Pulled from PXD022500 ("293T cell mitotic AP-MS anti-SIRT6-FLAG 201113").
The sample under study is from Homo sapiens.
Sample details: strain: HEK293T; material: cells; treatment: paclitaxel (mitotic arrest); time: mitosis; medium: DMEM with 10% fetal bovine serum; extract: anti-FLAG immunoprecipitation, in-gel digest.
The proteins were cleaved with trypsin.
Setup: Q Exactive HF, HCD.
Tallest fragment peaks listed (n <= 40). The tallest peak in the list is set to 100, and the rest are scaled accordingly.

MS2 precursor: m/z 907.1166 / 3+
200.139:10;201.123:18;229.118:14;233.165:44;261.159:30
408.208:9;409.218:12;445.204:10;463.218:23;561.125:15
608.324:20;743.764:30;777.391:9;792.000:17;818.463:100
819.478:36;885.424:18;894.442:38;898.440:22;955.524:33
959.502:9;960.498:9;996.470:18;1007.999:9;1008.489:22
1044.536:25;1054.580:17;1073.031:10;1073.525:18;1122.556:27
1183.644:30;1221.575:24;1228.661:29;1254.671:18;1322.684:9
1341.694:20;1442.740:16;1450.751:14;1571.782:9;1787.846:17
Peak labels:
  408.21 y4
  608.32 y6 +SL
  818.46 y8 +PI
  955.52 y9 +H
  1054.58 y10 +V
  1183.64 y11 +E
  1254.67 y12 +A
  1341.69 y13 +S
  1442.74 y14 +T
  1571.78 y15 +E
  1787.85 y17 +SE
  894.44 y17 2+
  1008.00 y19 2+ +NI
  261.16 b2 +LF
  463.22 b4 +SD
  777.39 y15-H2O 2+
  885.42 y17-H2O 2+
  1221.58 y23-NH3 2+
  445.20 b4-H2O
  233.17 a2
  201.12 internal IS
  229.12 internal DI
Interpretation: LFSDIENISEETSAEVHPISLSSSK (prob. 99%)
PTMs: none | Formula: C117H187N29O45 | Monoisotopic mass: 2718.3236 Da | Precursor mass error: +1.6 ppm | Cleavages seen: 14 of 24 | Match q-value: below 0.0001 | Protein: Breast cancer type 2 susceptibility protein (BRCA2, P51587) | Residues: 1240-1264 | Taxon: Homo sapiens | Neutral mass: 2718.328 Da | Stretches of unproven order: L1-F2, S3-D4, I5-E6, N7-I8, S9-E10, P18-I19, S20-L21, S22-K25